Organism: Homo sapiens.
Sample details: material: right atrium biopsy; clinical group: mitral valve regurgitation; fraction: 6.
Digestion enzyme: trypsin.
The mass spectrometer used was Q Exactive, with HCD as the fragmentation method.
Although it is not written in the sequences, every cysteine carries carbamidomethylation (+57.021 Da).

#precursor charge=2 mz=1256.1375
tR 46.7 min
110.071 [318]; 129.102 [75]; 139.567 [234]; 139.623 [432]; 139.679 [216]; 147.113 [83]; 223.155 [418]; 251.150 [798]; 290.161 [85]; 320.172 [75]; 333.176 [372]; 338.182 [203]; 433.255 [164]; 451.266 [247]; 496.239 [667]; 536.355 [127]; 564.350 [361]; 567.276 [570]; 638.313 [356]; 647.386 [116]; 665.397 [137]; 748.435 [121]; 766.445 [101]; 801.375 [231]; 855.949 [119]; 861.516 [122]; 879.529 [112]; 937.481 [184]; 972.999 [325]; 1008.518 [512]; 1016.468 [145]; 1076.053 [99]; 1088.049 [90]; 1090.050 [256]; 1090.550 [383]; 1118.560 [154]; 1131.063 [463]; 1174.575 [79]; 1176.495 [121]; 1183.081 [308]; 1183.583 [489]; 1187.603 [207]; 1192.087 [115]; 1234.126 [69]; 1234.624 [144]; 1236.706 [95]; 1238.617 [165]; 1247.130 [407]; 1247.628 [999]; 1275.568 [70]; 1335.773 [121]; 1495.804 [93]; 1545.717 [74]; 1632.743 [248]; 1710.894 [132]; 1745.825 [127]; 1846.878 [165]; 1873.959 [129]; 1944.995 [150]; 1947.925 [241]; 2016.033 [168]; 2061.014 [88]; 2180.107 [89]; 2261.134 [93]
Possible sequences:
1. HLSLLTTLSNRVCSQYAAYGEK 99%
Modified residues: only the fixed ones | Molecular formula: C109H175N31O35S | Precursor mass error: +0.7 ppm | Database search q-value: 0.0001 | Species: Homo sapiens | Measured neutral mass: 2510.260 Da
Assignments:
1247.628  prec-NH3²⁺
251.150  b2
496.239  y4
567.276  y5
1008.518  b18²⁺
1183.583  b21²⁺+i
1131.063  y20²⁺
223.155  a2
1247.130  prec-H2O²⁺
1090.550  b19²⁺+i
333.176  y3
564.350  b5
638.313  y6
972.999  b17²⁺
110.071  Imm-H
1183.081  b21²⁺
1090.050  b19²⁺
1632.743  y14
451.266  b4
1947.925  y17
801.375  y7
1187.603  y21²⁺
338.182  b3
937.481  b16²⁺
2016.033  b18
1846.878  y16
433.255  b4-H2O
1118.560  b20²⁺
1944.995  b17
1016.468  y9
665.397  b6
1710.894  b15
1873.959  b16
536.355  a5
1745.825  y15
861.516  b8-H2O
1176.495  y10
1335.773  b12
748.435  b7-H2O
855.949  b15²⁺
647.386  b6-H2O
879.529  b8
766.445  b7
1236.706  b11
1495.804  b13
2261.134  y20
2061.014  y18
147.113  y1
1174.575  b21-NH3²⁺
320.172  b3-H2O
129.102  y1-H2O
1545.717  y13
1275.568  y11